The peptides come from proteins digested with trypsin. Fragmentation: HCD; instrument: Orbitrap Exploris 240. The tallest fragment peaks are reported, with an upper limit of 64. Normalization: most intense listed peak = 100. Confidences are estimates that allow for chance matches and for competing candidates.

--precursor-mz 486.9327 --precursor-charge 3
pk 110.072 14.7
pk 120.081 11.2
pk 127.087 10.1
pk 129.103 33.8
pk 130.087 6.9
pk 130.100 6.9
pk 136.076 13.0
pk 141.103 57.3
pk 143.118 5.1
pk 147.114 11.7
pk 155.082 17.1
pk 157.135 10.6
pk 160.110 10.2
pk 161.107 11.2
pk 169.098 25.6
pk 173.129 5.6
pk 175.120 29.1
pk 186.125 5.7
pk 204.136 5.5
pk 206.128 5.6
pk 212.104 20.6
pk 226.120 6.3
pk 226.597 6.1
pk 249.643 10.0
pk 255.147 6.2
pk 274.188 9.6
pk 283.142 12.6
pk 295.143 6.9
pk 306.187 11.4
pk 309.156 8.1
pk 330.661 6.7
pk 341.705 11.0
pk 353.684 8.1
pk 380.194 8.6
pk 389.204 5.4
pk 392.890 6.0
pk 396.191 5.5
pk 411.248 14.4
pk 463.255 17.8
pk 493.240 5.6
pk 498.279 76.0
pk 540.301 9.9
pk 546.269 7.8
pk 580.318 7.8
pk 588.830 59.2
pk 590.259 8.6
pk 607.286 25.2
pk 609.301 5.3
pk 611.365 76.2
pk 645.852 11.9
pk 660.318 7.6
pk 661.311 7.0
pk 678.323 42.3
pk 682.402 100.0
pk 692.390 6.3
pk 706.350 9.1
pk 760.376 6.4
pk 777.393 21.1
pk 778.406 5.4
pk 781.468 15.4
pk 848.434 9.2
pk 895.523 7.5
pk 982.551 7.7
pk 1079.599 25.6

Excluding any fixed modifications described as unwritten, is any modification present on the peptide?
None.

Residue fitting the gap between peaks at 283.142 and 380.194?
Gap: 97.052 | Match: proline (P) | Residue mass: 97.053

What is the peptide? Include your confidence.
APGGPPSNVAISHVR
ID confidence: 95%

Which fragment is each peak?
110.072 Imm-H | 127.087 internal PG-CO | 141.103 a2 | 155.082 internal PG | 169.098 b2 | 175.120 y1 | 206.128 y3++ | 212.104 internal PGG | 226.120 b3 | 249.643 y4++ | 255.147 a4 | 274.188 y2 | 283.142 b4 | 306.187 y5++ | 309.156 internal PGGP | 341.705 y6++ | 380.194 b5 | 396.191 internal PPSN | 411.248 y3 | 463.255 y14+++ | 493.240 internal PGGPPS | 498.279 y4 | 540.301 y10++ | 546.269 b7-H2O | 580.318 y11-NH3++ | 588.830 y11++ | 611.365 y5 | 645.852 y13++ | 660.318 b8-H2O | 678.323 b8 | 682.402 y6 | 777.393 b9 | 781.468 y7 | 848.434 b10 | 895.523 y8 | 982.551 y9 | 1079.599 y10